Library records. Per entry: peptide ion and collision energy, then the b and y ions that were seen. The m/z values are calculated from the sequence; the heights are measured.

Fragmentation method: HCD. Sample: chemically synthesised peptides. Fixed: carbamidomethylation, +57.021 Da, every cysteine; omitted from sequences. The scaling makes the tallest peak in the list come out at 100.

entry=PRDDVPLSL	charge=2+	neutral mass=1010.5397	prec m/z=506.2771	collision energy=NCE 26
#Product m/z;relative abundance;ion
132.102;20;y1
219.134;69;y2
292.145;1;b5(2+)
332.218;1;y3
340.672;55;b6(2+)
397.214;12;b7(2+)
429.271;20;y4
440.730;23;b8(2+)
484.215;12;b4
583.283;63;b5
680.336;3;b6
793.420;100;b7
880.452;18;b8
END

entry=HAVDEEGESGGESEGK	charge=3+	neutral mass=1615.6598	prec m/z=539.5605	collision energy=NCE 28
#Product m/z;relative abundance;ion
369.656;13;b7(2+)
375.667;47;y8(2+)
420.209;19;y4
552.241;46;b5
606.273;27;y6
663.294;91;y7
681.284;72;b6
738.305;58;b7
750.326;100;y8
867.348;34;b8
936.391;16;y10
END

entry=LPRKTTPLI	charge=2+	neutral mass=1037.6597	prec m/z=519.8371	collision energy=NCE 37
#Product m/z;relative abundance;ion
132.102;27;y1
211.144;72;b2
245.186;18;y2
342.239;34;y3
349.221;13;b6(2+)
367.245;17;b3
397.748;40;b7(2+)
454.290;28;b8(2+)
463.295;29;y8(2+)
495.340;11;b4
596.388;13;b5
697.436;100;b6
794.488;36;b7
828.530;5;y7
907.572;23;b8
925.583;28;y8
END